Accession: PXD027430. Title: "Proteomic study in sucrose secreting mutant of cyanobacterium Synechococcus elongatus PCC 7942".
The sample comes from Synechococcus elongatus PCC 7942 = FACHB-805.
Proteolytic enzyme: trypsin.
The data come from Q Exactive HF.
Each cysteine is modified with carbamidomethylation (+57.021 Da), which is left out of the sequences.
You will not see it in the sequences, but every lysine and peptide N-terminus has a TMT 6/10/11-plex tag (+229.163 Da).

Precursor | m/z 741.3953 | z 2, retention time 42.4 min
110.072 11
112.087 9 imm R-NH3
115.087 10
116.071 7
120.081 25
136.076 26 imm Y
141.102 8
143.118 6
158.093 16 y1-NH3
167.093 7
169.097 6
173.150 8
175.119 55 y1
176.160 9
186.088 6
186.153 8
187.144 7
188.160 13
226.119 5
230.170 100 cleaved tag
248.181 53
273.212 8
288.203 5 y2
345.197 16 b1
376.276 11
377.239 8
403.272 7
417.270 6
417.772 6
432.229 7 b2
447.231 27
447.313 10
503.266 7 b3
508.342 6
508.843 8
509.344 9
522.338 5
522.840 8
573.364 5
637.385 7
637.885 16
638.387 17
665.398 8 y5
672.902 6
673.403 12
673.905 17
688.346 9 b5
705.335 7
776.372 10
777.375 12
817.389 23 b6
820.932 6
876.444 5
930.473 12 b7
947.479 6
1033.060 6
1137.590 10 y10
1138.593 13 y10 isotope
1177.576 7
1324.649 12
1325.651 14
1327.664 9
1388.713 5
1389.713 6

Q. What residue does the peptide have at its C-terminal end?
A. Arginine (R)

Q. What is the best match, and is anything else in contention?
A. DSAGQELYTIR
Chance of being right: 99%

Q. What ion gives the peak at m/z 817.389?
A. Ion: b6. m/z: 817.389. Corresponds to the first 6 residues (DSAGQE), charge 1+.

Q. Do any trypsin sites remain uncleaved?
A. Count: 0.

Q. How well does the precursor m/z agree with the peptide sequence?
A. The mass error is +2.4 ppm, as the calculated m/z is 741.3935.

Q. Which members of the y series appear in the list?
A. y1, y2, y5 and y10.